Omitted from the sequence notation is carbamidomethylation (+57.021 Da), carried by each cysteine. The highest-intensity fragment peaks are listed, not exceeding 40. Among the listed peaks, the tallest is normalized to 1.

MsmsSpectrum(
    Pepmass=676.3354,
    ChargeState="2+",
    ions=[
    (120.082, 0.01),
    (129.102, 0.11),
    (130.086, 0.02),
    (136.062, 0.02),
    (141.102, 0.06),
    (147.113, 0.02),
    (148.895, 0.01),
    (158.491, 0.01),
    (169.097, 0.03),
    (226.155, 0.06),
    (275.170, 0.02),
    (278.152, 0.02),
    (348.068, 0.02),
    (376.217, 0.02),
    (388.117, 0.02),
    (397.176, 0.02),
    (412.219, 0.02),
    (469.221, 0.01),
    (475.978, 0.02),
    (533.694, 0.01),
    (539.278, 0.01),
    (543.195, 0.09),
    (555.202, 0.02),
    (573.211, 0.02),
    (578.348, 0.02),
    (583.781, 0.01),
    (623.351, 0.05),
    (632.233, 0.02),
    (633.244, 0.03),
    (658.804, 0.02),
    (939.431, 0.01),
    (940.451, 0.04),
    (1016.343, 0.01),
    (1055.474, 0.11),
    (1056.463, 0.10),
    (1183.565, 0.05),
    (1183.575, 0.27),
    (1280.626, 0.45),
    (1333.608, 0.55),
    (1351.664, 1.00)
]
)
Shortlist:
  APKDNTWYTGAK | 0.99
Formula: C61H90N16O19 | Precursor mass error: -0.4 ppm | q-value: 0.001 | From protein: Outer membrane protein A (ompA, P0A911) | Order not fixed by the main ion series: N5-W7, G10-A11
Ion assignments: 129.102 (y_1-H2O), 130.086 (y_1-NH3), 141.102 (a_2), 147.113 (y_1), 169.097 (b_2), 275.170 (y_3), 376.217 (y_4), 412.219 (b_4), 539.278 (y_5), 583.781 (y_10-NH3²⁺), 940.451 (y_8), 1055.474 (y_9), 1183.575 (y_10), 1280.626 (y_11), 1351.664 (p)

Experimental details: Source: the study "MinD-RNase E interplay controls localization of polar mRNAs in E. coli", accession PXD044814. Origin (species): Escherichia coli. The sample: strain: chi1488 (minicell-producing); material: minicells (cell poles); extract: anti-GFP pull-down of MS2-GFP-bound RNA, on-bead tryptic digest. Cleaved with trypsin. Data acquired on Q Exactive Plus. The software merged each recognised isotope cluster into one peak at charge 1.